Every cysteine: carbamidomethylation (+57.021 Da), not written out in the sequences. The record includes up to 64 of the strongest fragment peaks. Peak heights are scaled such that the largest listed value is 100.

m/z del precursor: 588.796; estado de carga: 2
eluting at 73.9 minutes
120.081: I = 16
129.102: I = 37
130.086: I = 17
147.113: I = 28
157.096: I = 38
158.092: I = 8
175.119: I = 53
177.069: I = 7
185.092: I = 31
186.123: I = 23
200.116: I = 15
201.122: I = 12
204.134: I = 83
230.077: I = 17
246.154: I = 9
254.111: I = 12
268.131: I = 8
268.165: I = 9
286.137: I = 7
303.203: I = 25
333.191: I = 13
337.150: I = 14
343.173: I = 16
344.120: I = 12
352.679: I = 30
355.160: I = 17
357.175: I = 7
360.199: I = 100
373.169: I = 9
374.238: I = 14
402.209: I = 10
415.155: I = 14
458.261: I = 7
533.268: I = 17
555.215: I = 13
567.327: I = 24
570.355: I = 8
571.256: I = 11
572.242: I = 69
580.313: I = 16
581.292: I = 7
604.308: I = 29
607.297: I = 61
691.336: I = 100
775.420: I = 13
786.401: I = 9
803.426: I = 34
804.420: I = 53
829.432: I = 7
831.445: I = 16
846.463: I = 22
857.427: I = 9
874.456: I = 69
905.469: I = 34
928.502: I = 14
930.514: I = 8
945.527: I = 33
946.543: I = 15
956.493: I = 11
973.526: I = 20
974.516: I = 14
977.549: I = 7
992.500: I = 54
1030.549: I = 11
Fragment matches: y1 = 175.119 | y5 = 533.268 | y6 = 604.308 | y7 = 691.336 | y8 = 804.420 | y9 = 905.469 | y10 = 992.500 | b2 = 185.092 | b4 = 373.169 | y1-NH3 = 158.092 | b3-H2O = 254.111 | b4-H2O = 355.160 | a2 = 157.096 | int(PST-H2O) = 268.131 | int(PST) = 286.137
Potential peptides: {"SPSTLSASVGDR": "99%"}
PTMs: none | Elemental formula: C47H81N15O20 | Share of listed intensity explained: 31% | Bond coverage: 7 of 11 | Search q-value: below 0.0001 | Observed mass: 1175.577 Da | Cleavage: one end was not made by the enzyme

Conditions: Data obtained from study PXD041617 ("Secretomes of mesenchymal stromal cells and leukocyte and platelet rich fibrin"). Species: Homo sapiens. The sample: material: L-PRF conditioned medium; extract: conditioned medium, 3 kDa ultrafiltration. The protease used was trypsin. The instrument was LTQ Orbitrap Elite, and the fragmentation method was HCD.